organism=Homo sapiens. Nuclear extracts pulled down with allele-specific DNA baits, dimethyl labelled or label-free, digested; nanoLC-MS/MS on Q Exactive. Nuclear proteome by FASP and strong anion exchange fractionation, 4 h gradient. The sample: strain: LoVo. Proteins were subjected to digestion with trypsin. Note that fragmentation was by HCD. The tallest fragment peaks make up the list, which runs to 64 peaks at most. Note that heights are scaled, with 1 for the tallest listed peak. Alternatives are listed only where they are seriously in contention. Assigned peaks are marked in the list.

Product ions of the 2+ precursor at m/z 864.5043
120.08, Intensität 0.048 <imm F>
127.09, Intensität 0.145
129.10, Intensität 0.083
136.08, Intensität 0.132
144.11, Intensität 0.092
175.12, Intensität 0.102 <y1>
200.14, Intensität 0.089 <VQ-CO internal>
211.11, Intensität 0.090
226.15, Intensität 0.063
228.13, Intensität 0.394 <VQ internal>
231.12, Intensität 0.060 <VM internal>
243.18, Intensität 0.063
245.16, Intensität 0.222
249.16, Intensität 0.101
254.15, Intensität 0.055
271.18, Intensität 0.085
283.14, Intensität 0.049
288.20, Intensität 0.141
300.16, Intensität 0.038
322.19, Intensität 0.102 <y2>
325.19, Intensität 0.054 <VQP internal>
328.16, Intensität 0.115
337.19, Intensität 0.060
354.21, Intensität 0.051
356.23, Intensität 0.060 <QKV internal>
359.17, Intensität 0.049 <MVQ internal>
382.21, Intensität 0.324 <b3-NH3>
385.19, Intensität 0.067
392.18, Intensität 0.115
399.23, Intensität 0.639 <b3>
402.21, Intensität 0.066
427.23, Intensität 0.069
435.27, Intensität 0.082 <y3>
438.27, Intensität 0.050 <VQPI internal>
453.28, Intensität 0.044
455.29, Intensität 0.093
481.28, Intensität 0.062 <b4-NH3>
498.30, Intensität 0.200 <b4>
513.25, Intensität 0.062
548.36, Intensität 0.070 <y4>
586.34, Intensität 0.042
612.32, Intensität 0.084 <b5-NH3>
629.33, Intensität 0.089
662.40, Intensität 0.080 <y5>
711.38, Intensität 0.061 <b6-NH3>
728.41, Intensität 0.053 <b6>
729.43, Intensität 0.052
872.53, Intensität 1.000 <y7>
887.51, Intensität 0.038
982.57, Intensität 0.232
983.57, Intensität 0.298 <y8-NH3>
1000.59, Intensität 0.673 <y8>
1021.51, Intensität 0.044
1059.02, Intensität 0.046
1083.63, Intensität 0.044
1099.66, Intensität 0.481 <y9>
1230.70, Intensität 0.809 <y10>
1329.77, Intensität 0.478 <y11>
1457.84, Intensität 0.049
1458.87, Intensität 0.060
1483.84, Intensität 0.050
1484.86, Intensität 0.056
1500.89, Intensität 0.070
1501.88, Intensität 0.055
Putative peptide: [Carbamyl]-VQKVMVQPINLIFR
Probability correct: 90%
Alternatives: VQK[Carbamyl]VMVQPINLIFR [5%]
The site of the modification is ambiguous.
Theoretical neutral mass: 1726.9916 Da
Explained intensity: 68%
Bond coverage: 10 of 13
Protein: Small nuclear ribonucleoprotein E (SNRPE, P62304)
Protein positions: 10-23
Observed mass: 1726.994 Da
Stretches of unproven order: V1-K3, P8-I9